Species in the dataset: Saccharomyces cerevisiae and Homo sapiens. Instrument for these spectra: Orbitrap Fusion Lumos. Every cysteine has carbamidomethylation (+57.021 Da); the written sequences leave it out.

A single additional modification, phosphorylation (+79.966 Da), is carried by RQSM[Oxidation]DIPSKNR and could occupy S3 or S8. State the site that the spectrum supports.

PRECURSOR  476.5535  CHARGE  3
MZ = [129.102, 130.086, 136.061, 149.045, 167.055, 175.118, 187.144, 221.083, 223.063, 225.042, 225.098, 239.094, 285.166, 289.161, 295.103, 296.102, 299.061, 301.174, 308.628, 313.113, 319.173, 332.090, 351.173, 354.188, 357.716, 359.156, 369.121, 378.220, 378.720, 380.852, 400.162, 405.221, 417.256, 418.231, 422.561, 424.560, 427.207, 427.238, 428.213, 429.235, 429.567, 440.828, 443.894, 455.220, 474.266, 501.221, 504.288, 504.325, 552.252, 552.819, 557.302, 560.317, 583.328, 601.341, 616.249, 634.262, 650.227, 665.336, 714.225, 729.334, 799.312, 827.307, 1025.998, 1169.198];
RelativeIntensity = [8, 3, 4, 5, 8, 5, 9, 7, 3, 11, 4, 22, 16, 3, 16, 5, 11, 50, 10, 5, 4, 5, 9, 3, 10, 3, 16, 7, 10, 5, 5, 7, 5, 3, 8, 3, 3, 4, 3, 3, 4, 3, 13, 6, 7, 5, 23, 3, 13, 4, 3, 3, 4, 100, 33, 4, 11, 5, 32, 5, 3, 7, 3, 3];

For y5++ at 301.174, y5+ at 601.341 and b5+ at 714.225, S3 gives a match and placement on S8 gives none. The location is S3: RQS[Phospho]M[Oxidation]DIPSKNR.

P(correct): 0.99
Fragment matches: 175.118 is y1+, 289.161 is y2+, 417.256 is y3+, 504.288 is y4+, 601.341 is y5+, 301.174 is y5++, 357.716 is y6++, 285.166 is b2+, 714.225 is b5+, 827.307 is b6+, 583.328 is y5-H2O+, 354.188 is b3-H3PO4+, 501.221 is b4-H3PO4+, 616.249 is b5-H3PO4+, 650.227 is b5-CH4SO+, 308.628 is b5-H3PO4++, 729.334 is b6-H3PO4+, 799.312 is a6+, 443.894 is precursor-H3PO4+++, 455.220 is precursor-CH4SO+++